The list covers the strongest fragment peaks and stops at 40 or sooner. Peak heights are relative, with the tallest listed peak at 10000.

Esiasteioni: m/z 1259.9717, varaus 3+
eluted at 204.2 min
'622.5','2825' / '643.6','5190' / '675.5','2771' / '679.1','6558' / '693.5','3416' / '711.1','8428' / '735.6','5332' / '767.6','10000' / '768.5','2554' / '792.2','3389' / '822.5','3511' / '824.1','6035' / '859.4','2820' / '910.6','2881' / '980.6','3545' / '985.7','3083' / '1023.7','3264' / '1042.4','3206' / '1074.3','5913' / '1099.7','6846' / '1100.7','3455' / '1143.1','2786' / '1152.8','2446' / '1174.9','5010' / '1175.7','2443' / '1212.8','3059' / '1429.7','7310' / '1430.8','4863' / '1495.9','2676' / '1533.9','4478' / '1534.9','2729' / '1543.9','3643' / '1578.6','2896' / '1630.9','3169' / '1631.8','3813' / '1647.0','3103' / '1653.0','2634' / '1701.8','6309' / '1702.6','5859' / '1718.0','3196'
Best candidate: (tmt)-M(ox)K(tmt)EEEVEALLAGQEDSN(deam)GC(cam)INYEAFVK(tmt)
Probability correct: 0.65
Also possible: (tmt)-M(ox)K(tmt)EEEVEALLAGQEDSNGC(cam)INYEAFVK(tmt) with an M+1 precursor (confidence 0.30)
Species: Mus musculus
Measured neutral mass: 3776.893 Da
Ion assignments, assuming the first: 767.6 = b_9++ | 711.1 = b_8++ | 1429.7 = y_10 | 1099.7 = y_7 | 1701.8 = b_26++ or y_26++ | 824.1 = b_10++ | 1074.3 = b_15++ | 1174.9 = b_17++ | 1430.8 = y_10 isotope | 1533.9 = b_9 | 1631.8 = y_12 | 822.5 = y_5 | 1100.7 = y_7 isotope | 693.5 = y_4 | 1718.0 = b_11 | 1647.0 = b_10 | 985.7 = y_6 | 1212.8 = y_8 | 1578.6 = b_24++ | 622.5 = y_3 | 859.4 = b_11++ | 675.5 = b_7++ or y_4-H2O | 1534.9 = b_9 isotope

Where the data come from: The specimen is from Mus musculus. Digestion enzyme: trypsin. The fragmentation method was CID, and the measurements were made on Q Exactive. Fragment tolerance: 0.5 m/z.